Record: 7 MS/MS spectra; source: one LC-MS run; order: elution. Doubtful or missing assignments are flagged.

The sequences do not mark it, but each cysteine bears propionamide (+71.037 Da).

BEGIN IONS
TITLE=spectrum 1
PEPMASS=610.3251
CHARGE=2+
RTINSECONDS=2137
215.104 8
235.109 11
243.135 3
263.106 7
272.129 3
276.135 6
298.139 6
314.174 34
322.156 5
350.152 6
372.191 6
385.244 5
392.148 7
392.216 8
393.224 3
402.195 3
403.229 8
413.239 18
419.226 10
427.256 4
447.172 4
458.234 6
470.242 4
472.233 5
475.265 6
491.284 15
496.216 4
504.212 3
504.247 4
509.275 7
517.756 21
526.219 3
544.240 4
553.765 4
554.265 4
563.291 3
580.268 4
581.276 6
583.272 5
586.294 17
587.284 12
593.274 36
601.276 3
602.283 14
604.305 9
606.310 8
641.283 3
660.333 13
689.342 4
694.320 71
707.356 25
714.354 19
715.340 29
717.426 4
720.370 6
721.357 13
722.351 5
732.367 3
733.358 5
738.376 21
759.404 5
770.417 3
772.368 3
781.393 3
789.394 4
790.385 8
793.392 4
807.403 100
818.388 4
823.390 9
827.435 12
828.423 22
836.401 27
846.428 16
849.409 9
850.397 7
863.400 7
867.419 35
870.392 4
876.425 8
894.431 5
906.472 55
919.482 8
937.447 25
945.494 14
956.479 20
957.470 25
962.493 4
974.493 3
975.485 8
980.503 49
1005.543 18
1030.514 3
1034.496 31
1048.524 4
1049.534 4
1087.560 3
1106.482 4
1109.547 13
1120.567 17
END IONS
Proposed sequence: VDVVITCTGNK
Posterior probability: 0.99
PTMs: only the fixed ones; Molecular formula: C51H90N14O18S; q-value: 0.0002; From protein: S-adenosylhomocysteine hydrolase-like protein 1 (AHCYL1, O43865); Neutral mass: 1218.636 Da
Fragment assignments: 215.10 [b_2] | 314.17 [b_3] | 385.24 [a_4] | 402.20 [y_4-NH3] | 413.24 [b_4] | 419.23 [y_4] | 427.26 [internal-DVVI] | 593.27 [y_5] | 694.32 [y_6] | 789.39 [y_7-H2O] | 790.39 [y_7-NH3] | 807.40 [y_7] | 906.47 [y_8] | 1005.54 [y_9] | 1120.57 [y_10]

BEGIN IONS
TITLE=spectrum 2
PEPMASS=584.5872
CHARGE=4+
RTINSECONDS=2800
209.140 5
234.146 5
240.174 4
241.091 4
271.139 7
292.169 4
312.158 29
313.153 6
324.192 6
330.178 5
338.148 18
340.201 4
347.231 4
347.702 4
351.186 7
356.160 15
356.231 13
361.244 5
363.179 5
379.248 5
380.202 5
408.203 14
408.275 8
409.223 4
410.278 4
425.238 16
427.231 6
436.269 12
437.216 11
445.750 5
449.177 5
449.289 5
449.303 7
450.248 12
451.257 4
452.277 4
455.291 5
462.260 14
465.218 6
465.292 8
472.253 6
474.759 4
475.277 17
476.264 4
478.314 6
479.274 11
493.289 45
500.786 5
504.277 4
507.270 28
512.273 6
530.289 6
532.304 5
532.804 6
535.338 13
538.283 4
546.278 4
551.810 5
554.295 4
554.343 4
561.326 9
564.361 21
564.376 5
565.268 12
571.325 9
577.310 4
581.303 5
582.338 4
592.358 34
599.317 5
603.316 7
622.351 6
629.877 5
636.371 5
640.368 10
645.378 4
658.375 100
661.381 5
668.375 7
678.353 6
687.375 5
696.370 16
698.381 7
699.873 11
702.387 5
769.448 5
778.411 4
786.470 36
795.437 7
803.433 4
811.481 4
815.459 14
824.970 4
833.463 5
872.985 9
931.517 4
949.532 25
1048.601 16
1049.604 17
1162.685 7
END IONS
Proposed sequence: NIKHVPGGGSVQIVYKPVDLSK
Posterior probability: 0.99
PTMs: none; Molecular formula: C106H175N29O30; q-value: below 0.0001; From protein: Microtubule-associated protein tau (MAPT, P10636); Neutral mass: 2334.320 Da
Fragment assignments: 234.15 [y_2] | 312.16 [internal-PVD] | 347.23 [y_3] | 356.16 [internal-PGGGS] | 356.23 [b_3] | 379.25 [internal-IKH] | 425.24 [internal-PVDL] | 462.26 [y_4] | 465.29 [a_4] | 475.28 [y_8^2+] | 476.26 [b_4-NH3] | 478.31 [internal-IKHV] | 493.29 [b_4] | 512.27 [internal-PVDLS] | 561.33 [y_5] | 564.36 [a_5] | 592.36 [b_5] | 636.37 [y_11-H2O^2+] | 640.37 [y_6-H2O] | 645.38 [y_11^2+] | 658.38 [y_6] | 769.45 [y_7-NH3] | 786.47 [y_7] | 795.44 [y_15^2+] | 815.46 [y_16-NH3^2+] | 931.52 [y_8-H2O] | 949.53 [y_8] | 1048.60 [y_9] | 1049.60 [y_9 M+1]

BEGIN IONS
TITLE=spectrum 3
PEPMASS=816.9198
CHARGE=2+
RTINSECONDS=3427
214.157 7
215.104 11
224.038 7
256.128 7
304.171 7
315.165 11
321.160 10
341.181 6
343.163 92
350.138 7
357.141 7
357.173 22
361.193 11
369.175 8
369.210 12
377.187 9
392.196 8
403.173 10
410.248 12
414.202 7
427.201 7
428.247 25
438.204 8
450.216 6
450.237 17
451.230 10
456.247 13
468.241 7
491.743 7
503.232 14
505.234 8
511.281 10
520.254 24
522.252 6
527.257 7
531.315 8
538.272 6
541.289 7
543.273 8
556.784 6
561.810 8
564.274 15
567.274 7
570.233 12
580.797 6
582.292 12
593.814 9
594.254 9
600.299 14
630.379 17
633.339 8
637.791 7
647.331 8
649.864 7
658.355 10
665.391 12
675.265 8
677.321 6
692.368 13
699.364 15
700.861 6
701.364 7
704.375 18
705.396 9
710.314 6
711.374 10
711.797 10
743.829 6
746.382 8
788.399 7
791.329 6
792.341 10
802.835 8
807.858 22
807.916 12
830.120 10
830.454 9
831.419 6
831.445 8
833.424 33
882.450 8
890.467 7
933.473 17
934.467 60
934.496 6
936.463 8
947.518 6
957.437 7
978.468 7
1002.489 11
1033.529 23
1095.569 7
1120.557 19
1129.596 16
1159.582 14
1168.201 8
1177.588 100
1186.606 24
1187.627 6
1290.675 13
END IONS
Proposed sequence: VN[Deamidated]QIGSVTEAIQACK
Posterior probability: 0.98
PTMs: deamidation on N2; Molecular formula: C68H117N19O25S; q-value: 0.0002; From protein: Gamma-enolase (ENO2, P09104); Neutral mass: 1631.825 Da
Fragment assignments: 215.10 [b_2] | 315.17 [a_3] | 321.16 [y_2] | 343.16 [b_3] | 392.20 [y_3] | 414.20 [internal-N[Deamidated]QIG] | 428.25 [a_4] | 456.25 [b_4] | 503.23 [y_4-NH3] | 520.25 [y_4] | 582.29 [b_6-H2O] | 600.30 [b_6] | 633.34 [y_5] | 699.36 [b_7] | 700.86 [y_13-H2O^2+] | 701.36 [y_13-NH3^2+] | 704.38 [y_6] | 807.92 [parent-H2O^2+] | 833.42 [y_7] | 934.47 [y_8] | 1033.53 [y_9] | 1095.57 [b_11-H2O] | 1120.56 [y_10] | 1159.58 [y_11-H2O] | 1177.59 [y_11] | 1290.68 [y_12]

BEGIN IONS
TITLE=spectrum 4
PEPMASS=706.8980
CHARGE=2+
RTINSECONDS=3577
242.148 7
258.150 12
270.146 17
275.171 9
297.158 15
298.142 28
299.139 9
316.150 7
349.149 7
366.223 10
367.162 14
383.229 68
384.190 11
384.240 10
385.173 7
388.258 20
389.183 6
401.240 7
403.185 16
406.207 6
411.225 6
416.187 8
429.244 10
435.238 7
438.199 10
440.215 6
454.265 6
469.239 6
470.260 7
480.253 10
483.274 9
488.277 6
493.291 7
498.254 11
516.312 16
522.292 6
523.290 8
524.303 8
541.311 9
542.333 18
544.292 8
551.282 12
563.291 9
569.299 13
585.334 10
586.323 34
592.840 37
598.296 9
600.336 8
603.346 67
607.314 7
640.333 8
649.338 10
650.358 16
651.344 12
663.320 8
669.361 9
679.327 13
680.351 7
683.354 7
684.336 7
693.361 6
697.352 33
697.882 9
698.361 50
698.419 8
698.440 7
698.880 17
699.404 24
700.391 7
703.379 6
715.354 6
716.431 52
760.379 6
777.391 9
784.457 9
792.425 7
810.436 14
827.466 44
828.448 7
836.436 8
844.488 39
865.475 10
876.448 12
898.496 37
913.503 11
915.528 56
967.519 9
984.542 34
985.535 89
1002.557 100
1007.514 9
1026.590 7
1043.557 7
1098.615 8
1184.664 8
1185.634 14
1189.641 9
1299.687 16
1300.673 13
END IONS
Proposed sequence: IDS[Dehydrated]LSAQLSQLQK
Posterior probability: 0.50
Runners-up: IDSLS[Dehydrated]AQLSQLQK (0.20); ID[Dehydrated]SLSAQLSQLQK (0.10)
The peaks do not settle the modification site.
Neutral mass: 1411.781 Da
Fragment assignments, taking the likeliest candidate: 258.15 [y_2-NH3] | 270.15 [a_3] | 275.17 [y_2] | 298.14 [b_3] | 383.23 [a_4] | 385.17 [internal-DS[Dehydrated]LS] | 388.26 [y_3] | 411.23 [b_4] | 470.26 [a_5] | 480.25 [b_5-H2O] | 498.25 [b_5] | 516.31 [y_4] | 551.28 [b_6-H2O] | 569.30 [b_6] | 585.33 [y_5-H2O] | 586.32 [y_5-NH3] | 592.84 [y_11^2+] | 603.35 [y_5] | 650.36 [y_12^2+] | 669.36 [a_7] | 697.35 [b_7] | 697.88 [parent-H2O^2+] | 698.42 [y_6-H2O] | 699.40 [y_6-NH3] | 716.43 [y_6] | 792.43 [b_8-H2O] | 810.44 [b_8] | 827.47 [y_7-NH3] | 844.49 [y_7] | 898.50 [y_8-NH3] | 915.53 [y_8] | 984.54 [y_9-H2O] | 985.54 [y_9-NH3] | 1002.56 [y_9] | 1007.51 [b_10-H2O] | 1098.62 [y_10-NH3] | 1184.66 [y_11] | 1299.69 [y_12]

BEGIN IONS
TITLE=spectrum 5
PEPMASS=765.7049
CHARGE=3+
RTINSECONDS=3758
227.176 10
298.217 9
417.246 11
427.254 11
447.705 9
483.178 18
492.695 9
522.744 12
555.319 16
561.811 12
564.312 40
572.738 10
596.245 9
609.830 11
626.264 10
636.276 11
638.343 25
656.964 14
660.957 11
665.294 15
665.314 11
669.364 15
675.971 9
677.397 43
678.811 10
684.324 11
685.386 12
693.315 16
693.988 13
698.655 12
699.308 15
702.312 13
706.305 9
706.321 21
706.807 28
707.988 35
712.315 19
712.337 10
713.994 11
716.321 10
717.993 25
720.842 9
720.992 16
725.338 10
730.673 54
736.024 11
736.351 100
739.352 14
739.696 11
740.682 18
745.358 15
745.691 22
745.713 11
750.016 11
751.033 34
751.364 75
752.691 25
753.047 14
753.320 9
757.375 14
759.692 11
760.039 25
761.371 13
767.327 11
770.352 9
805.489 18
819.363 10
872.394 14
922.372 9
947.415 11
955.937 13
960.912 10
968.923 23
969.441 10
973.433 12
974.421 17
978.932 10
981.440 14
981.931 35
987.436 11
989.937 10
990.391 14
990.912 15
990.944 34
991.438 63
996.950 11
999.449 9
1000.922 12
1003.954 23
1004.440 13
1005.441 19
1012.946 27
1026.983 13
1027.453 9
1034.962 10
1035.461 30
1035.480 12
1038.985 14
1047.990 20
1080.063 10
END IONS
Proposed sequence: IIAEGANGPTTPEADKIFLER plus an iron(III) ion in place of three protons (+52.911 Da), site not determined
Posterior probability: 0.90
Neutral mass: 2294.093 Da
Fragment assignments: 227.18 [b_2] | 298.22 [b_3] | 417.25 [y_3] | 427.25 [b_4] | 522.74 [y_8^2+] | 555.32 [b_6] | 564.31 [y_4] | 669.36 [b_7] | 677.40 [y_5] | 759.69 [parent-H2O^3+] | 805.49 [y_6] | 973.43 [y_7] | 990.94 [y_18-NH3^2+] | 991.44 [y_18-NH3^2+ M+1] | 999.45 [y_18^2+] | 1027.45 [y_8-NH3] | 1034.96 [y_19^2+]

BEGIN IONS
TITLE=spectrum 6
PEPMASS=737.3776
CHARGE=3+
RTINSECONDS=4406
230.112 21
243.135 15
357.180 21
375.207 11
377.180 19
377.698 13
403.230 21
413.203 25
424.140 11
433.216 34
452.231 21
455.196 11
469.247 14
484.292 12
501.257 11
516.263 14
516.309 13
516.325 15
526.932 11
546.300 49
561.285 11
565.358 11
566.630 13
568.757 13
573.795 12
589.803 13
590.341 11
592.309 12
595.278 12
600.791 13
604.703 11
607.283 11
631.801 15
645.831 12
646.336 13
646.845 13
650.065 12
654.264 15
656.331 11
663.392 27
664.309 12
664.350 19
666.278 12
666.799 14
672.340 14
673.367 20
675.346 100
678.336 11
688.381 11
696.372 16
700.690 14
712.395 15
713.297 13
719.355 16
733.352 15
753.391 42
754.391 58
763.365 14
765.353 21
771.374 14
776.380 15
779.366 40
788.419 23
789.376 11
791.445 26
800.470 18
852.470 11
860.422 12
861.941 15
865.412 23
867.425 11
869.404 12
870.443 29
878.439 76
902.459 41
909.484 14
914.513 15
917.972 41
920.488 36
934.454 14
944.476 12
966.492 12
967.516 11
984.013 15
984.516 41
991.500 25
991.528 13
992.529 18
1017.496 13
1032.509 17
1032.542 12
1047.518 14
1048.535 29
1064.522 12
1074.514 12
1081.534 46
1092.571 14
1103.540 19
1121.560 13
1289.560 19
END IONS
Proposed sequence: IEN[Deamidated]LSNLHQLQMLELGSNR
Posterior probability: 0.30
Runners-up: IENLSNLHQLQMLELGSNR picked at isotope +1 (0.25); IENLSN[Deamidated]LHQLQMLELGSNR (0.20); IENLSNLHQ[Deamidated]LQMLELGSNR (0.10)
From protein: Protein phosphatase 1 regulatory subunit 7 (PPP1R7, Q15435); Neutral mass: 2209.111 Da
Fragment assignments, taking the likeliest candidate: 243.14 [b_2] | 433.22 [y_4] | 546.30 [y_5] | 573.80 [b_10-NH3^2+] | 646.34 [b_11^2+] | 675.35 [y_6] | 788.42 [y_7] | 861.94 [y_15-NH3^2+] | 870.44 [y_15^2+] | 917.97 [b_16^2+] | 984.52 [y_17^2+] | 1032.51 [b_9-H2O] | 1047.52 [y_9]

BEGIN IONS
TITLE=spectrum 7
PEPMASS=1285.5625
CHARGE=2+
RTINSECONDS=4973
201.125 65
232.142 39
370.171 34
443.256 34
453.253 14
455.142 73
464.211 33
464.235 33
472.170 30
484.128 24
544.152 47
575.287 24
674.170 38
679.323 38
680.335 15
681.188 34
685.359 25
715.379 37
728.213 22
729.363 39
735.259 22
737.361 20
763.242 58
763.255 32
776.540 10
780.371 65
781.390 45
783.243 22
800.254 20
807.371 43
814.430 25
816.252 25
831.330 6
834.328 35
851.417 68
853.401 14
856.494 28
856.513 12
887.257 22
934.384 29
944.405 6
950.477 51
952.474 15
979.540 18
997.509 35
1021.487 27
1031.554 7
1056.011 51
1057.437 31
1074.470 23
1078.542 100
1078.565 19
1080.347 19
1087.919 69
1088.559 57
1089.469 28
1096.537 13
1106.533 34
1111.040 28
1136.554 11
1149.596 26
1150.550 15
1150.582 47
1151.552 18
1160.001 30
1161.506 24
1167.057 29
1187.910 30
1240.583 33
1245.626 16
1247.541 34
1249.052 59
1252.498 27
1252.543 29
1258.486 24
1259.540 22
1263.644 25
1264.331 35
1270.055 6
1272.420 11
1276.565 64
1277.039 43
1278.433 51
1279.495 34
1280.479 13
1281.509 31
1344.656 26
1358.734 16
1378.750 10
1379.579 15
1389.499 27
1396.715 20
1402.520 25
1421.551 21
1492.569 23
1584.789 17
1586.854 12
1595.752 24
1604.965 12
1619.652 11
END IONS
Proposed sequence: NDDDSSEAMN[Deamidated]DILAQVATNTETSK
Posterior probability: 0.70
Runners-up: NDDDSSEAMNDILAQVATNTETSK picked at isotope +1 (0.05)
The 1 Da shift has two readings: isotope or deamidation.
Neutral mass: 2569.110 Da
Fragment assignments, taking the likeliest candidate: 464.24 [y_4] | 679.32 [y_6] | 737.36 [y_14-NH3^2+] | 763.24 [b_7] | 780.37 [y_7] | 816.25 [b_8-H2O] | 851.42 [y_8] | 950.48 [y_9] | 1056.01 [y_20^2+] | 1078.54 [y_10] | 1080.35 [b_10] | 1149.60 [y_11] | 1245.63 [y_12-NH3] | 1276.57 [parent-H2O^2+] | 1277.04 [parent-NH3^2+] | 1358.73 [y_13-NH3] | 1421.55 [b_13] | 1492.57 [b_14]

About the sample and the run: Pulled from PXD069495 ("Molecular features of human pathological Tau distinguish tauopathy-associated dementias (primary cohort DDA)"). The sample comes from Homo sapiens. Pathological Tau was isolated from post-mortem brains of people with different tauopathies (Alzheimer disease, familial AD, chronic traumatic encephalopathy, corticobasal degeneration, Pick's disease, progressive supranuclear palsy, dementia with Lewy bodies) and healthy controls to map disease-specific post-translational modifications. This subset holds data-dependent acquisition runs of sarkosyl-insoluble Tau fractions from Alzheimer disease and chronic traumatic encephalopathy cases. Conditions of this sample: material: cerebral cortex; clinical group: Alzheimer disease; extract: sarkosyl-insoluble fraction. Digested with trypsin. Measured on timsTOF Pro.